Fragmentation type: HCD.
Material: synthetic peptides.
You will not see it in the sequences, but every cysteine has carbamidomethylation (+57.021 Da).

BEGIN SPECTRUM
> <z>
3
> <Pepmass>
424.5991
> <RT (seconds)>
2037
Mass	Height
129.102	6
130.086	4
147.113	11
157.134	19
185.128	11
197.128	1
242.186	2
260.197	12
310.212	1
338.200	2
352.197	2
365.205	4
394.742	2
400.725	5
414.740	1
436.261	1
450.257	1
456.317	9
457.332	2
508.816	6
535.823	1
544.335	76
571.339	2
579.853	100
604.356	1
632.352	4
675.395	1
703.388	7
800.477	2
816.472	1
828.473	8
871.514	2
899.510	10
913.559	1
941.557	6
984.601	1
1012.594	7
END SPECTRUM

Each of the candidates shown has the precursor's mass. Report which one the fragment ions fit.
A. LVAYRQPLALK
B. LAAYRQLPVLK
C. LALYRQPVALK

The answer is B.

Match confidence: 99%
Peak assignments: 129.102 [y1-H2O], 130.086 [y1-NH3], 147.113 [y1], 157.134 [a2], 185.128 [b2], 197.128 [internal-PV], 242.186 [y2-H2O], 260.197 [y2], 310.212 [internal-LPV], 352.197 [b6^2], 456.317 [y4], 508.816 [y8^2], 535.823 [y9-NH3^2], 544.335 [y9^2], 571.339 [y10-NH3^2], 579.853 [y10^2], 675.395 [a6], 703.388 [b6], 816.472 [b7], 984.601 [a9], 1012.594 [b9]